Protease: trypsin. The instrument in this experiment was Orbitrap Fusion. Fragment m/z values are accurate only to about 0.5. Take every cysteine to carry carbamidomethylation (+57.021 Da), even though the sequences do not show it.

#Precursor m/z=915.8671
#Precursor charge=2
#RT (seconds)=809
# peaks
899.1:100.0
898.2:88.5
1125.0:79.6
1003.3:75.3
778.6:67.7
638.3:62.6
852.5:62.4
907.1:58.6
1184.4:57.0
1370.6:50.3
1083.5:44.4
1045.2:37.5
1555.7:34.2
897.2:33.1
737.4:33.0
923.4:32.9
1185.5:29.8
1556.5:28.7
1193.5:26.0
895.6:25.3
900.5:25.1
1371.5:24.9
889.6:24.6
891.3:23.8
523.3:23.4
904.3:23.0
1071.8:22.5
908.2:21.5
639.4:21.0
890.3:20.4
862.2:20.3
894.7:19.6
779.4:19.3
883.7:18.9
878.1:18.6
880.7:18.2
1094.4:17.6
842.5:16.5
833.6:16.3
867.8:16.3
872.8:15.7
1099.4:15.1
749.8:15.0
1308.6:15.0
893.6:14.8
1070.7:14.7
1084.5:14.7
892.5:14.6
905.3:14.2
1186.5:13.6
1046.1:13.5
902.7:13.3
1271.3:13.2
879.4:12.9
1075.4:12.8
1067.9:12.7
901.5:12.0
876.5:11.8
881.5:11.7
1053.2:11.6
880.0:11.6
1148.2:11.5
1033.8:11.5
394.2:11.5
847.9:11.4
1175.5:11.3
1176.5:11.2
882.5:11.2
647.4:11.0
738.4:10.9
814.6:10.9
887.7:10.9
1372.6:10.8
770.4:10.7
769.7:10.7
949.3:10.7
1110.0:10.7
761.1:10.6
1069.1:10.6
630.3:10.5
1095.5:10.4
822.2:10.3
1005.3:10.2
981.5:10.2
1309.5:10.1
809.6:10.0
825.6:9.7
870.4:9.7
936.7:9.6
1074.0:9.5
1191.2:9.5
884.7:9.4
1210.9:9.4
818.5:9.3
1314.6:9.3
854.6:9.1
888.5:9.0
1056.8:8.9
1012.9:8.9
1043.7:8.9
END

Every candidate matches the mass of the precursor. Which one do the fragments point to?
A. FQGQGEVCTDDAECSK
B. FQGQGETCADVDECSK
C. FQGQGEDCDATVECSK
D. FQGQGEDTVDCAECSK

FQGQGETCADVDECSK, choice B.

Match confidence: very high, 99%
Explained peaks:
394.2  y3
523.3  y4
630.3  b6-NH3
638.3  y5
639.4  y5 isotope
647.4  b6
737.4  y6
738.4  y6 isotope
778.6  y14++
842.5  y15++
852.5  y7
890.3  b8-H2O
891.3  b8-NH3
892.5  b8-NH3 isotope
907.1  prec-H2O++
923.4  y8
1083.5  y9
1084.5  y9 isotope
1094.4  b10
1095.5  b10 isotope
1175.5  b11-H2O
1184.4  y10
1185.5  y10 isotope
1193.5  b11
1308.6  b12
1309.5  b12 isotope
1370.6  y12
1371.5  y12 isotope
1555.7  y14
1556.5  y14 isotope